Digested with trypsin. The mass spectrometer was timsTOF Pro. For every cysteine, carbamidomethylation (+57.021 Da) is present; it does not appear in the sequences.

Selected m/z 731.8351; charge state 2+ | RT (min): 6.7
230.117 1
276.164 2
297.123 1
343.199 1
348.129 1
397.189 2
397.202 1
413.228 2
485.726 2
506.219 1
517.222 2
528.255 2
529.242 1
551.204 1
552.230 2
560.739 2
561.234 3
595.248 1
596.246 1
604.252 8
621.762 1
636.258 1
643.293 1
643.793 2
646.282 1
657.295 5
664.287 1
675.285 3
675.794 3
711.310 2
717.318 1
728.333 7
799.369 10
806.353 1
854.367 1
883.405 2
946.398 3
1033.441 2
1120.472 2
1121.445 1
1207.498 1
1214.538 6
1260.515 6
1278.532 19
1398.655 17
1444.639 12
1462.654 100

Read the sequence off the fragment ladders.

The 2+ precursor ion, m/z 731.8351, has neutral mass 1461.656 Da.

y ions, from the C-terminus, starting at water plus a proton (19.018):
y2 276.164: +257.146 = a gap that could be E + K, or R + T
y3 413.228: +137.064 = H
y4 528.255: +115.027 = D
y5 657.295: +129.040 = E
y6 728.333: +71.038 = A
y7 799.369: +71.036 = A
y8 946.398: +147.029 = M(+15.99)
y9 1033.441: +87.043 = S
y10 1120.472: +87.031 = S
y11 1207.498: +87.026 = S
y12 1278.532: +71.034 = A
Subtract the last y ion from the whole peptide (MH+): 184.13 = a gap that could be A + L/I

b-ion series, N-terminus onward, starting at 1.007 (a proton):
b(n) 343.199: +342.192 = a gap that could be R + W
b(n) 664.287: +321.088 = a stretch of undetermined residues

These steps get as far as <gap 184.13>ASSSM[Oxidation]AAEDH<gap 257.146>, leaving the gaps open.

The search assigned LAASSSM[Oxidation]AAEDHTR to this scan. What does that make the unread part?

184.13 Da is LA, whose residues add up to 184.121.
257.146 Da is TR, whose residues add up to 257.149.
Its calculated mass is 1461.652 Da, and the precursor gives 1461.656.

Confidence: 99%
Peak labels: precursor at 1462.654, y12 at 1278.532, y7 at 799.369, y11++ at 604.252, y6 at 728.333, y12-H2O at 1260.515, y12-CH4SO at 1214.538, y5 at 657.295, y13++ at 675.285, y8 at 946.398, y2 at 276.164, y3 at 413.228, y6-NH3 at 711.310, y9 at 1033.441, y4 at 528.255, y13-CH4SO++ isotope at 643.793, y10 at 1120.472, y10++ at 560.739, y10-NH3++ at 552.230, y9++ at 517.222, b7 at 664.287, y11 at 1207.498, b4 at 343.199, y13-CH4SO++ at 643.293, b7-H2O at 646.282, b8-H2O at 717.318, y11-H2O++ at 595.248